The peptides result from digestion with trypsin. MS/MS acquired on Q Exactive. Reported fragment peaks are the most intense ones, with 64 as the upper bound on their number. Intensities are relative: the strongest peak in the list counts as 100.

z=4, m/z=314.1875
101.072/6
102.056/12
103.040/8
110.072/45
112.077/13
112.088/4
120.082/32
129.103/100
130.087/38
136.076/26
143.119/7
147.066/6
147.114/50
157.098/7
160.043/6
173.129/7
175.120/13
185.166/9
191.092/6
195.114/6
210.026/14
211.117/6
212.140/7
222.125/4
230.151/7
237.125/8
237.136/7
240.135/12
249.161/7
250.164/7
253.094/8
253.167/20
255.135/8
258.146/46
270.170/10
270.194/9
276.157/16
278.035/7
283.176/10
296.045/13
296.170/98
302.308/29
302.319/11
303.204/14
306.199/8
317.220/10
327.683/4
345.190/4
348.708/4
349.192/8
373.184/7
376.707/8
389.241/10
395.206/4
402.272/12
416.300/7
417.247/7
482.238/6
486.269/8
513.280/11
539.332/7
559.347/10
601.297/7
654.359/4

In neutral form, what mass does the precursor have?
Evaluating 4 × (m/z − 1.00728) gives 1252.721 Da.

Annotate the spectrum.
147.11 = y1 +K, 276.16 = y2 +E, 389.24 = y3 +L, 559.35 = y5 +GI, 348.71 = y6^2 +H, 230.15 = b2 +TK, 376.71 = b7^2, 129.10 = y1-H2O, 130.09 = y1-NH3, 258.15 = y2-H2O, 212.14 = b2-H2O, 395.21 = int. TVHG, 101.07 = immonium Q, 102.06 = immonium E, 110.07 = immonium H

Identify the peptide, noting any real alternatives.
TKQTVHGILEK
Assignment confidence: 99%
Could also be: -

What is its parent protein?
Fructose-2,6-bisphosphatase TIGAR (TIGAR, Q1JQA7), residues 62 to 72.